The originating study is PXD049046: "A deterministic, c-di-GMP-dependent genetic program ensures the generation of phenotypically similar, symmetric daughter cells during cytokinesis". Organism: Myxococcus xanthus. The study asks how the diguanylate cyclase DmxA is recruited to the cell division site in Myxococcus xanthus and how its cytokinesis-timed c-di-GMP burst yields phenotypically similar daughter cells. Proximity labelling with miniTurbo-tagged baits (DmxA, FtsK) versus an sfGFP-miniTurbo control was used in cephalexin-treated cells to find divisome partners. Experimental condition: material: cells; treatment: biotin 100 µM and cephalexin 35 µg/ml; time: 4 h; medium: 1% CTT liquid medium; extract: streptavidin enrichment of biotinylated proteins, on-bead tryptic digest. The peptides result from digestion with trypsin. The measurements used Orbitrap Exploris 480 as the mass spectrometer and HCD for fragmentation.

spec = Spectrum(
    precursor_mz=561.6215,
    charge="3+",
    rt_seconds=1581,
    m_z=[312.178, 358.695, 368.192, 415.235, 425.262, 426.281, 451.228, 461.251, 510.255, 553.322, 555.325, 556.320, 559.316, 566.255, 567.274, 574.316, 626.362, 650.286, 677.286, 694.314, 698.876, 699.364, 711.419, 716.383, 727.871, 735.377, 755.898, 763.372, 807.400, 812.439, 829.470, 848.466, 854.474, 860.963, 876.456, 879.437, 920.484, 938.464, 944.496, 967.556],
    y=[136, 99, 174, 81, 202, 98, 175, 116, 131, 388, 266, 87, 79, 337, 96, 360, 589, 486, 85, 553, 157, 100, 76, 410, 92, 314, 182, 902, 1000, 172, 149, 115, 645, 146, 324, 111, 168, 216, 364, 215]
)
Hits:
#1 YRESNIILQDFER - 0.99
Theoretical neutral mass: 1681.8424 Da
Precursor error: +0.2 ppm
Cleavages seen: 7 of 12
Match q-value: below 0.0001
Neutral mass: 1681.843 Da
Ion assignments:
| m/z | ion |
|---|---|
| 451.228 | y3 |
| 566.255 | y4 |
| 574.316 | y9^2+ |
| 650.286 | b5 |
| 677.286 | y5-NH3 |
| 694.314 | y5 |
| 735.377 | a6 |
| 763.372 | b6 |
| 807.400 | y6 |
| 848.466 | a7 |
| 876.456 | b7 |
| 920.484 | y7 |
Probable co-eluting peptide: RLGVEAIDLYQIHR, charge 3, m/z 561.65; its peaks: y2 312.178, y3 425.262, b4 426.281, y4 553.322, b5 555.325, b6 626.362, y5 716.383, y6 829.470, b8 854.474, y7 944.496, b9 967.556